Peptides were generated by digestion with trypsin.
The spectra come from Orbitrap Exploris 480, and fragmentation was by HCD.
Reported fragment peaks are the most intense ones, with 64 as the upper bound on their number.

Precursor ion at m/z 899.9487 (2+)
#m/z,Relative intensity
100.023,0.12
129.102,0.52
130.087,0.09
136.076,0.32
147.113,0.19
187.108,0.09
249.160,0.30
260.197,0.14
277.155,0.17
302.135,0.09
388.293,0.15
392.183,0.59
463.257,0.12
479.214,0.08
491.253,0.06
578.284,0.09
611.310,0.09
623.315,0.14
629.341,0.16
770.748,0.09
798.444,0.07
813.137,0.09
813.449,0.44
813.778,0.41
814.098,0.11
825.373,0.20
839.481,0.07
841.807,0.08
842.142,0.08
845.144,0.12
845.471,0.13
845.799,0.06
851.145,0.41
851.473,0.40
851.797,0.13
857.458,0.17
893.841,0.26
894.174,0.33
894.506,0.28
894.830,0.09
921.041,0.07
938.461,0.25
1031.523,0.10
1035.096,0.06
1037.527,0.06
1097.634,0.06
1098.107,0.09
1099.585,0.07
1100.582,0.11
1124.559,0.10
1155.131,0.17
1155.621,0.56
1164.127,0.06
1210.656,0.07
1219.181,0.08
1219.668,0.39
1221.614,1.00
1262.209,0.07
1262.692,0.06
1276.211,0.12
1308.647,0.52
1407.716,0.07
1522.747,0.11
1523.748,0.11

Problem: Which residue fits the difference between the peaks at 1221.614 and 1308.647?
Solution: Gap of 87.033 observed, consistent with residue mass 87.032 for serine (S).

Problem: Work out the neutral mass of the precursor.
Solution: 1797.883 Da. Working: subtract the proton mass 1.00728 from the m/z, then multiply by 2.

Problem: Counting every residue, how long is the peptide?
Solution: A total of 16 residues.

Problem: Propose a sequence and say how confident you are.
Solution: YLDVSPSVISDYEVGR, confident, 99%

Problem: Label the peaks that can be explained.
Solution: {"imm. Y": 136.076, "a2": 249.160, "b2": 277.155, "internal DVS": 302.135, "b3": 392.183, "a4": 463.257, "internal ISDY": 479.214, "b4": 491.253, "b5": 578.284, "y11++": 611.310, "y5": 623.315, "y7": 825.373, "y8": 938.461, "y9": 1037.527, "y10": 1124.559, "y11": 1221.614, "y12": 1308.647, "y13": 1407.716, "y14": 1522.747, "y14 isotope": 1523.748}